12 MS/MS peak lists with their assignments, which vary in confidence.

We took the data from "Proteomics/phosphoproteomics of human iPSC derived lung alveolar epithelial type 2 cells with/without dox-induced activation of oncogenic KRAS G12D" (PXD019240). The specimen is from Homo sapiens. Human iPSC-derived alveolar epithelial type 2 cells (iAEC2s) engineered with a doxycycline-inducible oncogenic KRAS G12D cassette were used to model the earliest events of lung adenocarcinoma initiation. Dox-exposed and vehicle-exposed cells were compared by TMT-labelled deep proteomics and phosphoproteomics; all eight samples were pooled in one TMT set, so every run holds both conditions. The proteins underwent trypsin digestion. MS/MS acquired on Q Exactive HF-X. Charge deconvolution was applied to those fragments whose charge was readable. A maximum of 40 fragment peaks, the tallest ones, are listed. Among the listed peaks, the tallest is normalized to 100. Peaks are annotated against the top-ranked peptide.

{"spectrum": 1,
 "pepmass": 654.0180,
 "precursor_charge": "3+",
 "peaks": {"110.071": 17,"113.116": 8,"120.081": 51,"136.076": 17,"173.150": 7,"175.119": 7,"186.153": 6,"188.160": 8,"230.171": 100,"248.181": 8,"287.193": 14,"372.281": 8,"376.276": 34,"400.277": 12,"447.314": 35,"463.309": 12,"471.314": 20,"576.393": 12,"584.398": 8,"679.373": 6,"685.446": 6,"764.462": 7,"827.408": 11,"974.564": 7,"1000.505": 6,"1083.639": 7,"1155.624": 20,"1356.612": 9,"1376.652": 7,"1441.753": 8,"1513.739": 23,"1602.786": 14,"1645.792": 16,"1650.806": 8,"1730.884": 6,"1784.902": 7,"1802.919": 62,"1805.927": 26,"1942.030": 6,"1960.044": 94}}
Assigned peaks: {"120.081": "immonium F", "230.171": "tag ion", "287.193": "b1", "372.281": "a2", "376.276": "y1", "400.277": "b2", "447.314": "y2", "471.314": "b3", "584.398": "b4", "685.446": "b5", "1155.624": "b9", "1376.652": "y10", "1513.739": "b12", "1960.044": "p"}
Match: (tmt)-GLAITFVSDENDAK(tmt) + a sodium ion in place of a proton (+21.982 Da) (site open)
Estimated probability: 90%

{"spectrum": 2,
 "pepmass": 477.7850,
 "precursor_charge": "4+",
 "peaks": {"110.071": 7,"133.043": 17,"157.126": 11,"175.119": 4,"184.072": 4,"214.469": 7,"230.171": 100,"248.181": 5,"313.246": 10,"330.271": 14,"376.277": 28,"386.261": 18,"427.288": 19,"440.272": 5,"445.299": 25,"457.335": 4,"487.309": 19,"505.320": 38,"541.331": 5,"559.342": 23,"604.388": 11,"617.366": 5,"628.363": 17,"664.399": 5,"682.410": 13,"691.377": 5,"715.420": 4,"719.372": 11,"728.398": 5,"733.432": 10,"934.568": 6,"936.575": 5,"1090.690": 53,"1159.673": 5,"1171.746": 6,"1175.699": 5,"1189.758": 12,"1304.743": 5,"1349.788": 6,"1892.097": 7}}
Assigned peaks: {"133.043": "immonium C(cam)", "230.171": "tag ion", "330.271": "a1", "376.277": "y1", "427.288": "b2-H2O", "445.299": "b2", "457.335": "int. VK(tmt)", "487.309": "y2-H2O", "505.320": "y2", "541.331": "b3-H2O", "559.342": "b3", "604.388": "y3", "617.366": "int. C(cam)VK(tmt)", "691.377": "a4", "715.420": "y4-H2O", "719.372": "b4", "733.432": "y4", "1090.690": "y5", "1171.746": "y6-H2O", "1175.699": "b6", "1189.758": "y6", "1304.743": "b7", "1349.788": "y7"}
Match: K(tmt)SNC(cam)VK(tmt)EVEK(tmt)
Estimated probability: 60%
Also possible: (tmt)-KSNC(cam)VK(tmt)EVEK(tmt) - 40%

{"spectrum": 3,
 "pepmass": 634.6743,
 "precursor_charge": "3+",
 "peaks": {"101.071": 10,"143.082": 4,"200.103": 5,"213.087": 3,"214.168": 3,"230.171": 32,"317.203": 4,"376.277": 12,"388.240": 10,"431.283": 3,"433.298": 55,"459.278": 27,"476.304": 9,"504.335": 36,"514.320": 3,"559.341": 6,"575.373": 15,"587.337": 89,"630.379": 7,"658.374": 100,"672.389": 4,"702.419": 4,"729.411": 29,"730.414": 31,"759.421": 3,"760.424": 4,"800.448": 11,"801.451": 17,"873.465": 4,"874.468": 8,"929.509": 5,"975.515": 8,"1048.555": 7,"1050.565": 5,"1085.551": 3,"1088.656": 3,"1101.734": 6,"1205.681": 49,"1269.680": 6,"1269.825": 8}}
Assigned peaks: {"101.071": "immonium Q", "143.082": "int. AA", "200.103": "int. AQ", "230.171": "tag ion", "317.203": "b1", "376.277": "y1", "388.240": "b2", "431.283": "a3", "433.298": "y2", "459.278": "b3", "504.335": "y3", "559.341": "a4", "575.373": "y4", "587.337": "b4", "630.379": "a5", "658.374": "b5", "672.389": "y5", "729.411": "b6", "759.421": "y6", "800.448": "b7", "873.465": "y7", "1085.551": "y9-NH3"}
Match: (tmt)-SAAQAAAQTNSN(-nh3)AAGK(tmt)
Estimated probability: 70%

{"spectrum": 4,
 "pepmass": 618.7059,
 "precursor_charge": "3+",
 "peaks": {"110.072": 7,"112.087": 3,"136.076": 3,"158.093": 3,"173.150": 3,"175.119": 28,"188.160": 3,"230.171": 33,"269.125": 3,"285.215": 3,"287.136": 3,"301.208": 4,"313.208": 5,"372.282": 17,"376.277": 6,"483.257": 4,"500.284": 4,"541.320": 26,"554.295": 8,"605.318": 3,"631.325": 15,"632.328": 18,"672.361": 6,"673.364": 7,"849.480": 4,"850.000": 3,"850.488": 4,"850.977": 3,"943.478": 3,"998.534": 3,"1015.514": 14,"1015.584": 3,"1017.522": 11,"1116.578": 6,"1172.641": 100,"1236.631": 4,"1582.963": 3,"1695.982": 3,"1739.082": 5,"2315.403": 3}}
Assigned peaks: {"112.087": "immonium R-NH3", "230.171": "tag ion", "376.277": "y1", "1015.584": "y7", "1739.082": "y11"}
Match: DK(tmt)LPRPPC(cam)VSVK(tmt)
Estimated probability: 60%

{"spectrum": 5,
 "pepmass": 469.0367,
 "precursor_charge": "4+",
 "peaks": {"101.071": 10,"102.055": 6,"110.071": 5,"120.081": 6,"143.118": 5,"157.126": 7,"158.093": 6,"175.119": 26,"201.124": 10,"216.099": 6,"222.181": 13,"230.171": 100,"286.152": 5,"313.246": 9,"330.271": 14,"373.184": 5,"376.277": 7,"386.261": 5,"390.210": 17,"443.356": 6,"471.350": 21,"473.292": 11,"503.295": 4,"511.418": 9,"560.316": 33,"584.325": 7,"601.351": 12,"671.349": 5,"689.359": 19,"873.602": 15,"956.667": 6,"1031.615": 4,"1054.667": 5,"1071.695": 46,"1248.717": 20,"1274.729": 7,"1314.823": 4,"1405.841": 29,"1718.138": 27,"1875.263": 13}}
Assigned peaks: {"101.071": "immonium Q", "102.055": "immonium E", "158.093": "y1-NH3", "175.119": "y1", "230.171": "tag ion", "286.152": "y2-NH3", "330.271": "a1", "373.184": "y3-NH3", "390.210": "y3", "443.356": "a2", "471.350": "b2", "503.295": "y4", "560.316": "y5", "601.351": "int. QK(tmt)D", "671.349": "y6-H2O", "689.359": "y6", "956.667": "b4", "1054.667": "b5-NH3", "1071.695": "b5", "1274.729": "y9"}
Match: K(tmt)LQK(tmt)DLEGLSQR
Estimated probability: 70%
Also possible: (tmt)-KLQK(tmt)DLEGLSQR - 25%

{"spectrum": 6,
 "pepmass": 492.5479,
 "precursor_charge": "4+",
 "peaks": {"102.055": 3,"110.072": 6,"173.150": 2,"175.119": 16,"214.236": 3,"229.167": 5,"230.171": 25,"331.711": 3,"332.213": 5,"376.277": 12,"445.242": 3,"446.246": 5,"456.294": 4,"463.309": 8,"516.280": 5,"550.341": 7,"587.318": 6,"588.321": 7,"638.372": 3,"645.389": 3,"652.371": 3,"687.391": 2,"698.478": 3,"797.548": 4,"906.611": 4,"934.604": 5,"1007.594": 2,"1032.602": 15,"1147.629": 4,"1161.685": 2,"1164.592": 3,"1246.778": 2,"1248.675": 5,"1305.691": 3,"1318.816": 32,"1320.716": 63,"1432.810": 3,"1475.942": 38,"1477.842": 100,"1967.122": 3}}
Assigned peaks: {"110.072": "immonium H", "230.171": "tag ion", "332.213": "y4++", "376.277": "y1", "463.309": "y2", "550.341": "y3", "698.478": "b4", "797.548": "b5", "906.611": "a6", "934.604": "b6"}
Match: VLK(tmt)QVHPDTGISSK(tmt)
Estimated probability: 90%

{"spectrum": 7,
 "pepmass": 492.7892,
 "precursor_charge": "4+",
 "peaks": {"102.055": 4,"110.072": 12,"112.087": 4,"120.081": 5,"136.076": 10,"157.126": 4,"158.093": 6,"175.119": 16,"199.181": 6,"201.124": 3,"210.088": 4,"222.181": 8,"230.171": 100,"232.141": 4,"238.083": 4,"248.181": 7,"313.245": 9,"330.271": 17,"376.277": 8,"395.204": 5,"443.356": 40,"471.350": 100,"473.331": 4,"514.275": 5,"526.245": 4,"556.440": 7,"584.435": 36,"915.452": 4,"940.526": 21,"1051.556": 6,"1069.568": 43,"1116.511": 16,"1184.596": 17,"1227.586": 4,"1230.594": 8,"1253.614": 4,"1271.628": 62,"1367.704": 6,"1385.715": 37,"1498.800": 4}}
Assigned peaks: {"102.055": "immonium E", "112.087": "immonium R-NH3", "136.076": "immonium Y", "158.093": "y1-NH3", "175.119": "y1", "201.124": "int. LS", "230.171": "tag ion", "232.141": "y2", "330.271": "a1", "395.204": "y3", "443.356": "a2", "471.350": "b2", "526.245": "y4", "556.440": "a3", "584.435": "b3", "940.526": "y6", "1051.556": "y7-H2O", "1069.568": "y7", "1184.596": "y8", "1253.614": "y9-H2O", "1271.628": "y9"}
Match: (tmt)-KIILSDEGK(tmt)MYGR
Estimated probability: 80%
Also possible: K(tmt)IILSDEGK(tmt)MYGR - 20%

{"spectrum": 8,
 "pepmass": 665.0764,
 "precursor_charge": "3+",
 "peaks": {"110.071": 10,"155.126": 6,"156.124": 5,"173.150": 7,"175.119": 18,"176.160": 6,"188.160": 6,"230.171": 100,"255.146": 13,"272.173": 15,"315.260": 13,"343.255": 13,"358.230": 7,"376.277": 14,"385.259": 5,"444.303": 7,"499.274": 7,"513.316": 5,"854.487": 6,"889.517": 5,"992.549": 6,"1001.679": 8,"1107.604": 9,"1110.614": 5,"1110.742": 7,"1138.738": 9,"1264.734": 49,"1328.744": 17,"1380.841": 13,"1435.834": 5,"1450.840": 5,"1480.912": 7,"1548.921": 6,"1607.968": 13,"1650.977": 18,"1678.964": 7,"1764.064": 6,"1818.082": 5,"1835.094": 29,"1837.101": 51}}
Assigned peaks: {"110.071": "immonium H", "175.119": "y1", "230.171": "tag ion", "255.146": "y2-NH3", "272.173": "y2", "315.260": "a1", "343.255": "b1", "385.259": "y3", "444.303": "b2", "513.316": "y4", "854.487": "y7", "1001.679": "b5", "1110.742": "a6", "1138.738": "b6", "1380.841": "b8", "1435.834": "y10", "1548.921": "y11", "1607.968": "b10"}
Match: (tmt)-ITLSK(tmt)HQNVQLPR as its M+1 isotope
Estimated probability: 99%

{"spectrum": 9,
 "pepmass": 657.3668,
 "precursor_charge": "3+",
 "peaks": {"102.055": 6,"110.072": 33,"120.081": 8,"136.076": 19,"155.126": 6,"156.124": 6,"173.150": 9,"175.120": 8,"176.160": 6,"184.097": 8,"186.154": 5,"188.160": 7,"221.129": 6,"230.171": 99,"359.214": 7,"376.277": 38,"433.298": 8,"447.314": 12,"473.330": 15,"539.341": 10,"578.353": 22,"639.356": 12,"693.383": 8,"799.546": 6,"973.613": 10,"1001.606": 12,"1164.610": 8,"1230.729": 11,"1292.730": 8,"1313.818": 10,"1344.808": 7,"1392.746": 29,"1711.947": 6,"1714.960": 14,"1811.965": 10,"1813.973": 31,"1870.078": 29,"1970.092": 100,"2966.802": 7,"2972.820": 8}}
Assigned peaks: {"102.055": "immonium E", "120.081": "immonium F", "230.171": "tag ion", "359.214": "b1", "376.277": "y1", "447.314": "y2", "578.353": "y3", "639.356": "b6++", "693.383": "y4", "973.613": "a4", "1001.606": "b4", "1392.746": "b7", "1970.092": "p"}
Match: (tmt)-EK(tmt)GK(succ)FEDMAK(tmt)
Estimated probability: 90%

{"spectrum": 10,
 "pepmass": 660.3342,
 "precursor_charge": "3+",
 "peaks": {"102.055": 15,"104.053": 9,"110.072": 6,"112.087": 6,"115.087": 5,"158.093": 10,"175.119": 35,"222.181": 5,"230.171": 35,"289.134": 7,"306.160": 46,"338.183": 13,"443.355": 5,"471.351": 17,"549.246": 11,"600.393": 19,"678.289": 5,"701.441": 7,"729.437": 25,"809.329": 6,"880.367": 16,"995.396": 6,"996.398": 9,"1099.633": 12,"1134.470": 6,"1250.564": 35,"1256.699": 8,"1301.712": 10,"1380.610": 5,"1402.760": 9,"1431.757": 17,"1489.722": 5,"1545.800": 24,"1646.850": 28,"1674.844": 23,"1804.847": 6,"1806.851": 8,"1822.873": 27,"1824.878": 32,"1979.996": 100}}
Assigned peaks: {"102.055": "immonium E", "104.053": "immonium M", "112.087": "immonium R-NH3", "158.093": "y1-NH3", "175.119": "y1", "230.171": "tag ion", "289.134": "y2-NH3", "306.160": "y2", "443.355": "a2", "471.351": "b2", "549.246": "y4", "600.393": "b3", "678.289": "y5", "701.441": "a4", "729.437": "b4", "809.329": "y6", "880.367": "y7", "995.396": "y8", "1099.633": "b7", "1134.470": "y9-NH3", "1250.564": "y10", "1301.712": "b9"}
Match: (tmt)-KIEEVRDAMENEMR
Estimated probability: 60%
Also possible: K(tmt)IEEVRDAMENEMR - 40%

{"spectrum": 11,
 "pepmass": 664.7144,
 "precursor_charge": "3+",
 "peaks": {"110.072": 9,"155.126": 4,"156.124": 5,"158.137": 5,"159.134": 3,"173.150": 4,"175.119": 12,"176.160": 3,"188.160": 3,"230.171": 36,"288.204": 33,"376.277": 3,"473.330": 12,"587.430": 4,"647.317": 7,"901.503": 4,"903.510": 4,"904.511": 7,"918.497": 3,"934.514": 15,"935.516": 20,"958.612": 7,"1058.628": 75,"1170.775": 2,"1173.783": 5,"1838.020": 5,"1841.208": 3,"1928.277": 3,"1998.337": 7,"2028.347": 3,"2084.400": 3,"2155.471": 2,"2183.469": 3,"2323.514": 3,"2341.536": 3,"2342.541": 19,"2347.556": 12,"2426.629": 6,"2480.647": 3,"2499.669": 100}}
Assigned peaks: {"110.072": "immonium H", "175.119": "y1", "230.171": "tag ion", "288.204": "y2", "587.430": "b1", "647.317": "int. PPVTHD", "934.514": "y8", "1058.628": "b4"}
Match: (tmt)-K(tmt)K(succ)QDPPVTHDLR
Estimated probability: 35%

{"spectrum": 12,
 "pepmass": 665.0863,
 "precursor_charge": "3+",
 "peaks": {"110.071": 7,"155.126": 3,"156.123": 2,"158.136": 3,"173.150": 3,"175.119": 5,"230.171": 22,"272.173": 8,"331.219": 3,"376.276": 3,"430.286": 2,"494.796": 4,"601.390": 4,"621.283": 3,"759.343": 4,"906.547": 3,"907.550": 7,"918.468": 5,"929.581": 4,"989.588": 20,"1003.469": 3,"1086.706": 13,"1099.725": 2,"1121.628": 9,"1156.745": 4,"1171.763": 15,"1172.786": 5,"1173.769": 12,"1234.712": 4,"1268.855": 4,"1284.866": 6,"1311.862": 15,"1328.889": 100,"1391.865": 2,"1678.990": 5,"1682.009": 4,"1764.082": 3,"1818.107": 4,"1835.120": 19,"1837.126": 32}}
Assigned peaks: {"230.171": "tag ion", "376.276": "y1", "430.286": "y2-NH3", "601.390": "y4", "906.547": "b4", "907.550": "b4 M+1", "1086.706": "y7", "1391.865": "b7"}
Match: (tmt)-GK(tmt)FDGAK(tmt)GPAK(tmt) as its M+1 isotope
Estimated probability: 65%